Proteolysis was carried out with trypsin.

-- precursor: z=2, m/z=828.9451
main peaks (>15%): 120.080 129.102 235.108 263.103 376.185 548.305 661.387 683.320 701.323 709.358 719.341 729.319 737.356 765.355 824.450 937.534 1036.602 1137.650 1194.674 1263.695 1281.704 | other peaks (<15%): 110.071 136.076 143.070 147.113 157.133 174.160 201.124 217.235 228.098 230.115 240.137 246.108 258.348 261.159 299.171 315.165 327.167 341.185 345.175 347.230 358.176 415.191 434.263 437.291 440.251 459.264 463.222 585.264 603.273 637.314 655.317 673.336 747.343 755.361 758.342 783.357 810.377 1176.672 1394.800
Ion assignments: y1 147.113 | y3 347.230 | y4 434.263 | y5 548.305 | y6 661.387 | y7 824.450 | y8 937.534 | y9 1036.602 | y10 1137.650 | y11 1194.674 | y12 1281.704 | y13 1394.800 | b2 263.103 | b3 376.185 | b4 463.222 | y1-H2O 129.102 | y11-H2O 1176.672 | y12-H2O 1263.695 | b3-H2O 358.176 | b6-H2O 603.273 | a2 235.108 | int LS 201.124 | int SGT-H2O 228.098 | int SGT 246.108 | int FL 261.159 | int LNS 315.165 | int SGTV 345.175 | immonium F 120.080 | immonium Y 136.076
Peptide call: DFLSGTVLYLNSLSK (99%)
PTMs: none
Precursor error: -0.8 ppm
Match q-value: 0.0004
Precursor neutral mass: 1655.876 Da